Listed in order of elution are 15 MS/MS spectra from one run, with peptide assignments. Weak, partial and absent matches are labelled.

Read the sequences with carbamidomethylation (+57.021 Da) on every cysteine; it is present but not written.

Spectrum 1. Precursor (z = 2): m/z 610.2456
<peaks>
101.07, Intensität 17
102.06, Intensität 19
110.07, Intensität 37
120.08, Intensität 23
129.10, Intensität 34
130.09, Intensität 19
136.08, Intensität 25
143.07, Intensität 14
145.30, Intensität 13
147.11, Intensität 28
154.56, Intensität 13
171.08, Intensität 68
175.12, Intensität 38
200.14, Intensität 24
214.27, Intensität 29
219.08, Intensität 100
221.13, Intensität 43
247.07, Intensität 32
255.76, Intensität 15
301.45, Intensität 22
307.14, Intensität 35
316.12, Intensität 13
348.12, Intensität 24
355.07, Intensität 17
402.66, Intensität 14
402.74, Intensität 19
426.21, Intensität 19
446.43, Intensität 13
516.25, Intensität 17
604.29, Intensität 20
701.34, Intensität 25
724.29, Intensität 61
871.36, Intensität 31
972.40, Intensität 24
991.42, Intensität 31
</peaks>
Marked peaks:
| m/z | ion |
|---|---|
| 147.11 | y1 +K |
| 307.14 | y2 +C |
| 724.29 | y6 |
| 871.36 | y7 +F |
| 972.40 | y8 +T |
| 247.07 | b2 +DM |
| 348.12 | b3 +T |
| 129.10 | y1-H2O |
| 130.09 | y1-NH3 |
| 219.08 | a2 |
| 102.06 | imm(E) |
| 120.08 | imm(F) |
Putative peptide: DMTFSSNECK via the M+1 peak 0.99
Theoretical neutral mass: 1217.4693 Da
Bond coverage: 5 of 9
Precursor neutral mass: 1218.477 Da (M+1 peak)

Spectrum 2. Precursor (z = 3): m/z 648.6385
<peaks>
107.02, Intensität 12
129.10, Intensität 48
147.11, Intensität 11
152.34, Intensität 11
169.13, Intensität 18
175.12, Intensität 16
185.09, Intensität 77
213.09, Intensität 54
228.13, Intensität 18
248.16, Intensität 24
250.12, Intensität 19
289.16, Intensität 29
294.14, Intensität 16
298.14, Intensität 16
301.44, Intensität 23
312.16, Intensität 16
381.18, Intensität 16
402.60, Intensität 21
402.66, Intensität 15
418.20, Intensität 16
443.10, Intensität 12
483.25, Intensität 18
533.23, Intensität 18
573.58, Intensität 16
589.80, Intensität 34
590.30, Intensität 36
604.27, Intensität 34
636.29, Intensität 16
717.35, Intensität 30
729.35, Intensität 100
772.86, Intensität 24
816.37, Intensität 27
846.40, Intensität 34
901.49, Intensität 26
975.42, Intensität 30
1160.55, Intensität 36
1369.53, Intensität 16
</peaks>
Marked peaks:
| m/z | ion |
|---|---|
| 175.12 | y1 +R |
| 289.16 | y2 +N |
| 418.20 | y3 +E |
| 533.23 | y4 +D |
| 604.27 | y5 +A |
| 717.35 | y6 +L |
| 846.40 | y7 +E |
| 1160.55 | y10 +GKE |
| 729.35 | y13++ +PAE |
| 772.86 | y14++ +S |
| 816.37 | y15++ +S |
| 213.09 | b2 +DP |
| 312.16 | b3 +V |
| 294.14 | b3-H2O |
| 381.18 | b4-H2O |
| 636.29 | b7-H2O |
| 185.09 | a2 |
| 298.14 | internal PAE |
| 483.25 | internal PAEGK |
Putative peptide: DPVSSPAEGKEELADENR via the M+1 peak 0.99
Theoretical neutral mass: 1941.8916 Da
Bond coverage: 12 of 17
Precursor neutral mass: 1942.894 Da (M+1 peak)

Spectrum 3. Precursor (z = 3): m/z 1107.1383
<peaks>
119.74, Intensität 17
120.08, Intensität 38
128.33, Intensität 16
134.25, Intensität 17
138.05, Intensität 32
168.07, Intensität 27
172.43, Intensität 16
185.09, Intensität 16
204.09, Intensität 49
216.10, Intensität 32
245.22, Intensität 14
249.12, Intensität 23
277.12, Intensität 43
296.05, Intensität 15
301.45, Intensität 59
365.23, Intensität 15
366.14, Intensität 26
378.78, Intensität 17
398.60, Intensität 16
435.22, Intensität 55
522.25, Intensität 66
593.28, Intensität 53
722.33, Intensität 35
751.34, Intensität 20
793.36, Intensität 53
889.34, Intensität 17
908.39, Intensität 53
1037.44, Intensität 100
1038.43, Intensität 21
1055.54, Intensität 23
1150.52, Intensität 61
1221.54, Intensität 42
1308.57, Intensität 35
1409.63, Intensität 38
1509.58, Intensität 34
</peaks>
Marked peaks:
| m/z | ion |
|---|---|
| 435.22 | y5 |
| 522.25 | y6 +S |
| 593.28 | y7 +A |
| 722.33 | y8 +E |
| 793.36 | y9 +A |
| 908.39 | y10 +D |
| 1037.44 | y11 +E |
| 1150.52 | y12 +L |
| 1221.54 | y13 +A |
| 1308.57 | y14 +S |
| 1409.63 | y15 +T |
| 277.12 | b2 +FE |
| 1509.58 | b14 |
| 249.12 | a2 |
| 185.09 | internal PS |
| 216.10 | internal SQ |
| 120.08 | imm(F) |
Putative peptide: FESQEGEKGDATDDPSSQTSALEDAEASGGSSK via the M+2 peak 0.85
Theoretical neutral mass: 3316.3975 Da
Bond coverage: 13 of 32
Precursor neutral mass: 3318.393 Da (M+2 peak)

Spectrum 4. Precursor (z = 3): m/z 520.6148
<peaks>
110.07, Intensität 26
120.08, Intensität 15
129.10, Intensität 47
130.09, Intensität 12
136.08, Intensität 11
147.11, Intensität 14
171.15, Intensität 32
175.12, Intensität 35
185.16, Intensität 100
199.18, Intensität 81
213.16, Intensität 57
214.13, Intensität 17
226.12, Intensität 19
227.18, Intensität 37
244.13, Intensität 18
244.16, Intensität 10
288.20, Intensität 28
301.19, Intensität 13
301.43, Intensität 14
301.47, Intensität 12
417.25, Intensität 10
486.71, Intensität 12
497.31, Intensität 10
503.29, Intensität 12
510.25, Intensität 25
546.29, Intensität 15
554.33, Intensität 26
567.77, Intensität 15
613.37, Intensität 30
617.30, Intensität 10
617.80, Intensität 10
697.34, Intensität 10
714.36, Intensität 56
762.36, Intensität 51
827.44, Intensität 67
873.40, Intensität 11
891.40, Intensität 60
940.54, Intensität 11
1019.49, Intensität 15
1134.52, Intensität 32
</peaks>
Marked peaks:
| m/z | ion |
|---|---|
| 175.12 | y1 +R |
| 288.20 | y2 +L |
| 417.25 | y3 +E |
| 546.29 | y4 +E |
| 762.36 | y6 +TD |
| 891.40 | y7 +E |
| 1019.49 | y8 +K |
| 510.25 | y8++ |
| 1134.52 | y9 +D |
| 567.77 | y9++ |
| 617.30 | y10++ +V |
| 227.18 | b2 +LL |
| 873.40 | y7-H2O |
| 714.36 | y12-H2O++ |
| 199.18 | a2 |
| 185.16 | internal LV-CO |
| 213.16 | internal LV |
| 244.13 | internal DK |
| 617.80 | y10++ 13C |
Putative peptide: LLVVDKETDEELR via the M+1 peak 0.99
Theoretical neutral mass: 1557.8250 Da
Bond coverage: 10 of 12
Precursor neutral mass: 1558.823 Da (M+1 peak)

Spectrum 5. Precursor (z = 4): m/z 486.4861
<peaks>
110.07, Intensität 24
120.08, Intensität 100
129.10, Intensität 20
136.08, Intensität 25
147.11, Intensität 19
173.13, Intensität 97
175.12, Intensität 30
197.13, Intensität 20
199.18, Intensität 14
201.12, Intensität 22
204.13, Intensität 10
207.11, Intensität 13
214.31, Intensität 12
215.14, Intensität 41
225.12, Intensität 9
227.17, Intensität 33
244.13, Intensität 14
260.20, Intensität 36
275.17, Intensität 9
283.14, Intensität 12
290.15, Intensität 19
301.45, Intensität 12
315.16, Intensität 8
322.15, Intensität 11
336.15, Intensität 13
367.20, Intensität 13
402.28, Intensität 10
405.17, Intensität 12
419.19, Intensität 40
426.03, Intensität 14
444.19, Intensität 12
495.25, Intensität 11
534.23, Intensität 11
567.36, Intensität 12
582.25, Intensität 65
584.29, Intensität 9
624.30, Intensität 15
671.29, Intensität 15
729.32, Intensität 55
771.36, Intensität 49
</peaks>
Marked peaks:
| m/z | ion |
|---|---|
| 175.12 | y1 +R |
| 584.29 | y5 |
| 534.23 | b4 |
| 671.29 | b5 +H |
| 336.15 | b5++ |
| 444.19 | b7-H2O++ |
| 315.16 | internal SLN |
| 110.07 | imm(H) |
| 120.08 | imm(F) |
Putative peptide: DRFN(deam)HFSLNLNTNHGR 0.45
Precursor neutral mass: 1941.915 Da

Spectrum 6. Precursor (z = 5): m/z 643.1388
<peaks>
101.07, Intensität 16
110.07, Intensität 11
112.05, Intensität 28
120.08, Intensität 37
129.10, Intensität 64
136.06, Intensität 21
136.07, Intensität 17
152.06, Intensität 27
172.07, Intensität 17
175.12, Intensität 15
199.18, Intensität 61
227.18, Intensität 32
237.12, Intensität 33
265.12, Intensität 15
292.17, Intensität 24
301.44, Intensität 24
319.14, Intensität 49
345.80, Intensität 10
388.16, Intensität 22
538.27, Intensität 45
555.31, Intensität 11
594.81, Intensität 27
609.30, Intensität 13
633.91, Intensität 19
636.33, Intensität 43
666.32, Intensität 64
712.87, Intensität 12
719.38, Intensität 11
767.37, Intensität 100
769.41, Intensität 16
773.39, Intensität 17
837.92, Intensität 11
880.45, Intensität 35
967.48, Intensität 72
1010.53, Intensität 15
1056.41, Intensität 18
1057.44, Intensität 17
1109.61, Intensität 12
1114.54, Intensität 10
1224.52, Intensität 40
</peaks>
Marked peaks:
| m/z | ion |
|---|---|
| 175.12 | y1 +R |
| 1010.53 | y8 |
| 1109.61 | y9 +V |
| 555.31 | y9++ |
| 712.87 | y12++ +DTV |
| 769.41 | y13++ +L |
| 538.27 | b11++ |
| 594.81 | b12++ +I |
| 773.39 | b15++ +TQQ |
| 837.92 | b16++ +E |
| 636.33 | b13-H2O++ |
| 101.07 | imm(Q) |
| 110.07 | imm(H) |
Putative peptide: RGAGIP(ox)GQHGQITQQELDTVVNTQHEILR 0.35
Precursor neutral mass: 3210.658 Da

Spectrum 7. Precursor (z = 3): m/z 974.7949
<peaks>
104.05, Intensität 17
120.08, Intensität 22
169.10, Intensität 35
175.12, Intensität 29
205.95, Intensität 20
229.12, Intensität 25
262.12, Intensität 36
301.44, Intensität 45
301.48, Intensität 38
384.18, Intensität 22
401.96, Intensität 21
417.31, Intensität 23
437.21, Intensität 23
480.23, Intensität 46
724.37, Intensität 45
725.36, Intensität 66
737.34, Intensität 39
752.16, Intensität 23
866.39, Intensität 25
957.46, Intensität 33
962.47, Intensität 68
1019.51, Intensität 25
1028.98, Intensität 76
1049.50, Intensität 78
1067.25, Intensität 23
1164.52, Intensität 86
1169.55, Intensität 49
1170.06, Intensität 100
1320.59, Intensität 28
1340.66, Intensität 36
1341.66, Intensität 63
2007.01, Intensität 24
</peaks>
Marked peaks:
| m/z | ion |
|---|---|
| 175.12 | y1 +R |
| 480.23 | y4 +SMS |
| 962.47 | y9 |
| 1049.50 | y10 +S |
| 1164.52 | y11 +D |
| 1028.98 | y20++ |
| 1169.55 | y23++ +PPS |
| 866.39 | y17-H2O++ |
| 437.21 | b6-H2O |
| 169.10 | internal AP |
| 384.18 | internal PASQ |
| 104.05 | imm(M) |
| 1170.06 | y23++ 13C |
Putative peptide: GAAPASQPPSPPLGEQDGVDSPSQGLSMSR via the M+2 peak 0.55
Precursor neutral mass: 2921.363 Da (M+2 peak)

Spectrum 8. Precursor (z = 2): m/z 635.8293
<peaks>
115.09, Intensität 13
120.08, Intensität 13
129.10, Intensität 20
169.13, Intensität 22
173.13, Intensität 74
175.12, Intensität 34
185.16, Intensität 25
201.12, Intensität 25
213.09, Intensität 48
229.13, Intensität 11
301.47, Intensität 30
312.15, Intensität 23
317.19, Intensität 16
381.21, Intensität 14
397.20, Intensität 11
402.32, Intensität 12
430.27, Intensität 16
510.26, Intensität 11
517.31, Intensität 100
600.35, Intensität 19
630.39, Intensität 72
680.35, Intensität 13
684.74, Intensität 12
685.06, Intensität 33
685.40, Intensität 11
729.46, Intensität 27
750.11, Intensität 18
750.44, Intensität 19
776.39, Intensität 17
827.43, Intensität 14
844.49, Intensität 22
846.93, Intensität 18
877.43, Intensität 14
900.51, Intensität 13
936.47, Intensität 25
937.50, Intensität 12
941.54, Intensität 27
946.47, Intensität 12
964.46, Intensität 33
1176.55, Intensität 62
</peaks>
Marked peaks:
| m/z | ion |
|---|---|
| 381.21 | y3 +FSK |
| 510.26 | y4 +E |
| 680.35 | y6 +AV |
| 827.43 | y7 +F |
| 201.12 | b2 +SI |
| 129.10 | y1-H2O |
| 173.13 | a2 |
| 120.08 | imm(F) |
Putative peptide: SINQFAVEFSK via the M+1 peak 0.85
Theoretical neutral mass: 1268.6401 Da
Bond coverage: 5 of 10
Precursor neutral mass: 1269.644 Da (M+1 peak)

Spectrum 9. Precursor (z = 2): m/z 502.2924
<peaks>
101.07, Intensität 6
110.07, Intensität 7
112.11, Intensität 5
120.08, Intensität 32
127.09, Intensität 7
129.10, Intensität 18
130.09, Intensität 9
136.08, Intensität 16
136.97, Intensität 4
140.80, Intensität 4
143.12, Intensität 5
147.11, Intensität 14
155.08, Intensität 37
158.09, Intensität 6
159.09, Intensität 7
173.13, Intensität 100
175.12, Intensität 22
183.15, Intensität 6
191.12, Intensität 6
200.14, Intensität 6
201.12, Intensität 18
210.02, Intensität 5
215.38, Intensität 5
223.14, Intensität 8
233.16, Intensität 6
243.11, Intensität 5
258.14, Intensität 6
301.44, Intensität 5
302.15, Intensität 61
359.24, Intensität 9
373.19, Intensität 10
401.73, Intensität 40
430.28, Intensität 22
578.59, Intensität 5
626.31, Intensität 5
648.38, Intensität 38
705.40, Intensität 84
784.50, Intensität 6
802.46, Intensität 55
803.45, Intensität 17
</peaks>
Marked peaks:
| m/z | ion |
|---|---|
| 175.12 | y1 +R |
| 359.24 | y3 +AL |
| 430.28 | y4 +A |
| 648.38 | y6 +FA |
| 705.40 | y7 +G |
| 802.46 | y8 +P |
| 401.73 | y8++ |
| 201.12 | b2 +SL |
| 158.09 | y1-NH3 |
| 173.13 | a2 |
| 127.09 | internal PG-CO |
| 155.08 | internal PG |
| 302.15 | internal PGF |
| 373.19 | internal PGFA |
| 120.08 | imm(F) |
Putative peptide: SLPGFAAALR via the M+1 peak 0.99
Theoretical neutral mass: 1001.5658 Da
Bond coverage: 6 of 9
Precursor neutral mass: 1002.570 Da (M+1 peak)

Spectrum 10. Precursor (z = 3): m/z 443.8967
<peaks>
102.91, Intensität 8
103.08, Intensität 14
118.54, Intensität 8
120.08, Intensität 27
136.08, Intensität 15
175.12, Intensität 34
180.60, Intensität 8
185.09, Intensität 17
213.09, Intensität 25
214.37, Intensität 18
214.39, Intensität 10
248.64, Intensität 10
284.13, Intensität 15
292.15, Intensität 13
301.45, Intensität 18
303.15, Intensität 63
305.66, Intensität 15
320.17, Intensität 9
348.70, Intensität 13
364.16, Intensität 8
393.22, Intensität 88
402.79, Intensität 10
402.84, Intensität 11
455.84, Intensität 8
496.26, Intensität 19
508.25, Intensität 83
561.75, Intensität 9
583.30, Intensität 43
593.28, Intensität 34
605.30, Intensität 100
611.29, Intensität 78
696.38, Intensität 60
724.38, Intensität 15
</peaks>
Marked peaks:
| m/z | ion |
|---|---|
| 175.12 | y1 +R |
| 393.22 | y3 +AF |
| 508.25 | y4 +D |
| 605.30 | y5 +P |
| 303.15 | y5++ |
| 583.30 | y10++ |
| 320.17 | b2 +YR |
| 611.29 | b5 +GFS |
| 724.38 | b6 +I |
| 593.28 | b5-H2O |
| 696.38 | a6 |
| 185.09 | internal PD-CO |
| 213.09 | internal PD |
| 284.13 | internal PDA |
| 120.08 | imm(F) |
| 136.08 | imm(Y) |
Putative peptide: YRGFSIPDAFR via the M+1 peak 0.99
Theoretical neutral mass: 1327.6673 Da
Bond coverage: 7 of 10
Precursor neutral mass: 1328.668 Da (M+1 peak)

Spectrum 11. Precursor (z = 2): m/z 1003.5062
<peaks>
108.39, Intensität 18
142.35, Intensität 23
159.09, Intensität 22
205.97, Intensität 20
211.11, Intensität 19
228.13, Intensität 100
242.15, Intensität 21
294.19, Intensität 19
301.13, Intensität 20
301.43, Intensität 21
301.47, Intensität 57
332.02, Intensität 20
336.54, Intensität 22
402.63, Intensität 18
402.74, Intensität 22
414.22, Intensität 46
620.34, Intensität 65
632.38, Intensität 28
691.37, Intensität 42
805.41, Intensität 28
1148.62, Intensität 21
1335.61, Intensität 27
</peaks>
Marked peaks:
| m/z | ion |
|---|---|
| 294.19 | y2 +FK |
| 620.34 | y5 +PTQ |
| 691.37 | y6 +A |
| 805.41 | y7 +N |
| 1335.61 | y11 |
| 228.13 | b2 +VQ |
| 211.11 | b2-NH3 |
| 242.15 | internal QL |
Putative peptide: VQLDTIQCELNAPTQFK via the M+1 peak 0.90
Theoretical neutral mass: 2003.9986 Da
Bond coverage: 6 of 16
Precursor neutral mass: 2004.998 Da (M+1 peak)

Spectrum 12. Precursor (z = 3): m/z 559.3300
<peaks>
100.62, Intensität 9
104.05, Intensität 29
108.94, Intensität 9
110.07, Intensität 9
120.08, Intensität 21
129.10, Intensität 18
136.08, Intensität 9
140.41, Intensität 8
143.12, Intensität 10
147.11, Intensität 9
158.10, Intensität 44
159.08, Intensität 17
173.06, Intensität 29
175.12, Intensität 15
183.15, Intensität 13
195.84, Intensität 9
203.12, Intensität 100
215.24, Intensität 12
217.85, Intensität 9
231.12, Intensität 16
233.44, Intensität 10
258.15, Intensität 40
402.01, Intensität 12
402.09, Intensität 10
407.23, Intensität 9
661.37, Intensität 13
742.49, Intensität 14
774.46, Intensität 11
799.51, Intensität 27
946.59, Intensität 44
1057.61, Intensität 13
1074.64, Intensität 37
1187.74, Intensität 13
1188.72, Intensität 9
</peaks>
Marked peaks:
| m/z | ion |
|---|---|
| 175.12 | y1 +R |
| 742.49 | y6 |
| 799.51 | y7 +G |
| 946.59 | y8 +F |
| 1074.64 | y9 +Q |
| 1187.74 | y10 +L |
| 231.12 | b2 +MV |
| 1057.61 | y9-NH3 |
| 203.12 | a2 |
| 159.08 | internal SA |
| 258.15 | internal VSA |
| 104.05 | imm(M) |
| 120.08 | imm(F) |
Putative peptide: MVSAVLQFGNIVLKR via the M+1 peak 0.99
Theoretical neutral mass: 1673.9651 Da
Bond coverage: 7 of 14
Precursor neutral mass: 1674.968 Da (M+1 peak)

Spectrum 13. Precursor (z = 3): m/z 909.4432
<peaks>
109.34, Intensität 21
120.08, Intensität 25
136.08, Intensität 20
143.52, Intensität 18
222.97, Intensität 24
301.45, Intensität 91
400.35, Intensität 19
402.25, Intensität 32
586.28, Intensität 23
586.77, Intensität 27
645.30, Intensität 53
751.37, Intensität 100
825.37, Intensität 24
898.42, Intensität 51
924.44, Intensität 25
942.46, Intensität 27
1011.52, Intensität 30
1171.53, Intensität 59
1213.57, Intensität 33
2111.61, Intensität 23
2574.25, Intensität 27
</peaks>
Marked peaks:
| m/z | ion |
|---|---|
| 751.37 | y6 |
| 898.42 | y7 +F |
| 1011.52 | y8 +L |
| 1213.57 | y10 +SD |
| 645.30 | b5 |
| 942.46 | b8 +PTV |
| 1171.53 | b10 +ND |
| 586.28 | b10++ |
| 924.44 | b8-H2O |
| 120.08 | imm(F) |
| 136.08 | imm(Y) |
| 586.77 | b10++ 13C |
Putative peptide: EMRVEPTVNDVQLSDLFPNTEYK via the M+2 peak 0.85
Theoretical neutral mass: 2723.3112 Da
Bond coverage: 7 of 22
Precursor neutral mass: 2725.308 Da (M+2 peak)

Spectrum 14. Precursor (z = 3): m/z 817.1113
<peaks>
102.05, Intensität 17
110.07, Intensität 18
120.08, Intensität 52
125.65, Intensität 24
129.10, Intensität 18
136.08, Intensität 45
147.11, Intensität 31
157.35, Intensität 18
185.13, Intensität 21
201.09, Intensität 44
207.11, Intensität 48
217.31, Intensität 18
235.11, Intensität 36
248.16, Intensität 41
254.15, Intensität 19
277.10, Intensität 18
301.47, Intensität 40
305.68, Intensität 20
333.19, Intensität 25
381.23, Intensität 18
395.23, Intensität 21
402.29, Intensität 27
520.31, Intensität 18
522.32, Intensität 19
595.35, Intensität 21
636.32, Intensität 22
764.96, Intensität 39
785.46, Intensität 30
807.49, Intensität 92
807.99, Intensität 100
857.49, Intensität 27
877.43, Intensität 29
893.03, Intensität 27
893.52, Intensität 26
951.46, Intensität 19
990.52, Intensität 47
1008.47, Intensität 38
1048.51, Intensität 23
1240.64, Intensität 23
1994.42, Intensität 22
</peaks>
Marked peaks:
| m/z | ion |
|---|---|
| 147.11 | y1 +K |
| 248.16 | y2 +T |
| 785.46 | y14++ |
| 857.49 | y16++ +GS |
| 893.03 | y17++ +A |
| 201.09 | b2 +EA |
| 129.10 | y1-H2O |
| 102.05 | a1 |
| 120.08 | imm(F) |
| 136.08 | imm(Y) |
Putative peptide: EAVESFAGSPLIYRPVAIALDTK via the M+2 peak 0.85
Theoretical neutral mass: 2446.3108 Da
Bond coverage: 6 of 22
Precursor neutral mass: 2448.312 Da (M+2 peak)

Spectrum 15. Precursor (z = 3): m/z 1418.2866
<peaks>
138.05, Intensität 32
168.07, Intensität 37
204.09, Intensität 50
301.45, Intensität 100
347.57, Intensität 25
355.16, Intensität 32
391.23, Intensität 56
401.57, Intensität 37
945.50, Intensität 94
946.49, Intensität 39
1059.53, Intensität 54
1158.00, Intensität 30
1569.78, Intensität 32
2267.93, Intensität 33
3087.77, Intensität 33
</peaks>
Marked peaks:
| m/z | ion |
|---|---|
| 391.23 | y3 +PFK |
| 945.50 | y8 |
| 1059.53 | y9 +N |
| 1569.78 | y14 |
Putative peptide: MAYQEYQNSQNWPENTNFCFEPEQGVNPIQTDPFK via the M+2 peak 0.30 / MAYQEYQNSQN(deam)WPENTNFCFEPEQGVNPIQTDPFK via the M+1 peak 0.05 / MAYQEYQNSQNWPENTN(deam)FCFEPEQGVNPIQTDPFK via the M+1 peak 0.05 / MAYQEYQNSQNWPEN(deam)TNFCFEPEQGVNPIQTDPFK via the M+1 peak 0.05
A deamidated peptide is hard to tell from a heavier isotope of the unmodified one.
Precursor neutral mass: 4251.838 Da (M+2 peak)

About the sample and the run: Source species: Sus scrofa domesticus. The protease used was trypsin. Data were collected with HCD fragmentation on Q Exactive HF.